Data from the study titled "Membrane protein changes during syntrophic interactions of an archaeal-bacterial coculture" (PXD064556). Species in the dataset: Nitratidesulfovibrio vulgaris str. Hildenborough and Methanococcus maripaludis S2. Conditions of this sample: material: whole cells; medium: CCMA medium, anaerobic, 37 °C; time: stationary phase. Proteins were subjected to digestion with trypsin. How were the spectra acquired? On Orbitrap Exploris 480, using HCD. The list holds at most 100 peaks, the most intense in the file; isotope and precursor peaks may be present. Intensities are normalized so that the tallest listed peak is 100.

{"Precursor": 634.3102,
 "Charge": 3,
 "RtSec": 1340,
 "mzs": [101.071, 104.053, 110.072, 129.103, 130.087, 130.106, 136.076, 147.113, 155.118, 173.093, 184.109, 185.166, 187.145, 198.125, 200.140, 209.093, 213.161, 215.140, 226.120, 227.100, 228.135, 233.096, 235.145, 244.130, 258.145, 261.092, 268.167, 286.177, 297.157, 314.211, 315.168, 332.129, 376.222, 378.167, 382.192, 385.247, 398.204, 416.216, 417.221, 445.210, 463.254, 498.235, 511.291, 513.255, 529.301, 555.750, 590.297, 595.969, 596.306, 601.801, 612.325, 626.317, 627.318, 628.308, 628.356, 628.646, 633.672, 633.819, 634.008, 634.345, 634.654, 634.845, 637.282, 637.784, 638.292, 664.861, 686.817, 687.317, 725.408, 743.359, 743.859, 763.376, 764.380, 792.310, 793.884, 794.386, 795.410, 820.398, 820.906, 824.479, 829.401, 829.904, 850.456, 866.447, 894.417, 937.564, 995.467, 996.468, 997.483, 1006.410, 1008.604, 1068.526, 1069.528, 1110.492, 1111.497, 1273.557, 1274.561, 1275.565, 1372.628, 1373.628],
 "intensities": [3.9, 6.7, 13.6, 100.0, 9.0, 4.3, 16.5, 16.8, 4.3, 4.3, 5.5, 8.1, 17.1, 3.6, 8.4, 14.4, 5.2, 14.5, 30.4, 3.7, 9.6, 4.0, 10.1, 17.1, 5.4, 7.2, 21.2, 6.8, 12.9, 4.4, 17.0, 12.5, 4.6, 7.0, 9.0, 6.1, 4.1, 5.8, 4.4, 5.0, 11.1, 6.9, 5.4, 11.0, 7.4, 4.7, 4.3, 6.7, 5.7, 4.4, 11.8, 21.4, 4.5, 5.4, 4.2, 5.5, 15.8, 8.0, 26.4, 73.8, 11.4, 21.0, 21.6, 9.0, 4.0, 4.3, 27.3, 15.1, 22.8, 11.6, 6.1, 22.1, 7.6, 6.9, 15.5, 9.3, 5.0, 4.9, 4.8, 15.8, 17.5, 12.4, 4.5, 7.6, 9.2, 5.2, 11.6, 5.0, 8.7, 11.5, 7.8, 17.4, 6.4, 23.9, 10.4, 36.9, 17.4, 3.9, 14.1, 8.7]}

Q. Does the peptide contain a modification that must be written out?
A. No reportable modification.

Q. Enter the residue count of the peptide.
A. 16 residues long.

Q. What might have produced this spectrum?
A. DKATIVYDTMHYSTQK
ID confidence: high, 99%

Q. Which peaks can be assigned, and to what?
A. 129.10 -> y1-H2O; 1273.56 -> y10; 226.12 -> b2-H2O; 686.82 -> y11++; 1110.49 -> y9; 763.38 -> y6; 637.28 -> y10++; 626.32 -> y5; 268.17 -> internal ATI-H2O; 829.40 -> y14++; 1274.56 -> y10 13C; 187.15 -> internal TI-CO; 244.13 -> b2; 315.17 -> b3; 147.11 -> y1; 136.08 -> imm(Y); 793.88 -> y13++; 687.32 -> y11++ 13C; 215.14 -> internal TI; 1372.63 -> y11; 110.07 -> imm(H); 297.16 -> b3-H2O; 829.90 -> y14++ 13C; 995.47 -> y8; 743.36 -> y12++; 463.25 -> y4; 1111.50 -> y9 13C; 794.39 -> y13++ 13C; 894.42 -> y7; 382.19 -> y6++; 637.78 -> y10++ 13C; 130.09 -> y1-NH3; 1373.63 -> y11 13C; 200.14 -> internal KA; 185.17 -> internal IV-CO; 764.38 -> y6 13C; 529.30 -> b5; 378.17 -> internal VYD; 498.24 -> y8++; 286.18 -> internal ATI; 104.05 -> imm(M); 595.97 -> y15+++; 385.25 -> internal ATIV; 743.86 -> y12++ 13C; 416.22 -> b4; 596.31 -> y15+++ 13C; 628.65 -> p-H2O+++ 13C; 511.29 -> b5-H2O; 258.15 -> y2-NH3; 628.31 -> p-H2O+++; 213.16 -> internal IV; 996.47 -> y8 13C; 820.40 -> y14-H2O++; 820.91 -> y14-H2O++ 13C; 555.75 -> y9++; 376.22 -> y3; 627.32 -> y5 13C; 314.21 -> internal TIV; 130.11 -> y1-H2O 13C; 173.09 -> internal AT; 398.20 -> b4-H2O; 233.10 -> internal TM; 1275.57 -> y10 13C2; 101.07 -> imm(Q)
Likely interfering peptide: MEALVLVGHGSR (2+), giving 261.09 -> b2; 332.13 -> b3; 445.21 -> b4; 513.26 -> y5; 612.33 -> y6; 725.41 -> y7; 824.48 -> y8; 937.56 -> y9; 1008.60 -> y10